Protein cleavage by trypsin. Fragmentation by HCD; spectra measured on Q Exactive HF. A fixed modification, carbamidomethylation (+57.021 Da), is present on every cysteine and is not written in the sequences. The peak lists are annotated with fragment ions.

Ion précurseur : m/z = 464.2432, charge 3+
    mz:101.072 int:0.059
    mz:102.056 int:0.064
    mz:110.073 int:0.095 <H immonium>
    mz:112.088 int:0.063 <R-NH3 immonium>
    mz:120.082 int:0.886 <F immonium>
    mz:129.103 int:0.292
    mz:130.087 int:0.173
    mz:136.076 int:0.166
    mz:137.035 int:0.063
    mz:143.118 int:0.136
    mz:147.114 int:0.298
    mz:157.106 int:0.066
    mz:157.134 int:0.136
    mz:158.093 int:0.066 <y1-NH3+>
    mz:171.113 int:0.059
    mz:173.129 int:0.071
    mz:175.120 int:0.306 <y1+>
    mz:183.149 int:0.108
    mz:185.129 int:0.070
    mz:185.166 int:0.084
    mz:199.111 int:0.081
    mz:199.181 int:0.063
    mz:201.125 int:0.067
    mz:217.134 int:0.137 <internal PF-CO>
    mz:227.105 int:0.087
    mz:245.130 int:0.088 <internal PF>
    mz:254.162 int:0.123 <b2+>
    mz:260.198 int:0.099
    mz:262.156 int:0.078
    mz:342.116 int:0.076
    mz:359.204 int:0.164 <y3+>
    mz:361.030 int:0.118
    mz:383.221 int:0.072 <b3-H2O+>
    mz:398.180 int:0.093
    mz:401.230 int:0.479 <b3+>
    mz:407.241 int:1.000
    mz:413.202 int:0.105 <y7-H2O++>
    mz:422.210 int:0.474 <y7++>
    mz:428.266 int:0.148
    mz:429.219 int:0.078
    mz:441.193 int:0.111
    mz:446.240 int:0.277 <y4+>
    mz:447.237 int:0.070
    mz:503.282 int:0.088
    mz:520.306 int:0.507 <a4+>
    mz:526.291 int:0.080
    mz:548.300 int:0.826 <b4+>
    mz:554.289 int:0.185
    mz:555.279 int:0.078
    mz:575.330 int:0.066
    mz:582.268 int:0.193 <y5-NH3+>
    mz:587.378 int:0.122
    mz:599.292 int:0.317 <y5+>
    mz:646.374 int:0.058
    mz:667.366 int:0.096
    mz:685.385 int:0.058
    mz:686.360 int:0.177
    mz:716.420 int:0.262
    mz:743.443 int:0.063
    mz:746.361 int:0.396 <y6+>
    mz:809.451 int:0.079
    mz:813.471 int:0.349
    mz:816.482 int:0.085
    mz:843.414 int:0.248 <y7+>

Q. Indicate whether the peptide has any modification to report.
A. Yes. To report: oxidation on H7.

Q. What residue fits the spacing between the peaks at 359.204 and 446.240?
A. Measured gap 87.036 versus residue mass 87.032: a match to serine (S).

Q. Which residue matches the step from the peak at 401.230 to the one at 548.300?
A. A residue mass of 147.068, that of phenylalanine (F), matches the observed gap of 147.070.

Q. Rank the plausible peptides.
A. RPFFPFH[+15.9949]SPSR - 0.90

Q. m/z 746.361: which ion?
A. The ion observed at m/z 746.361 is y6+. It represents the last 6 residues (FHSPSR), charge 1+.

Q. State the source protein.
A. Alpha-crystallin B chain (CRYAB, P02511), residues 12 to 22.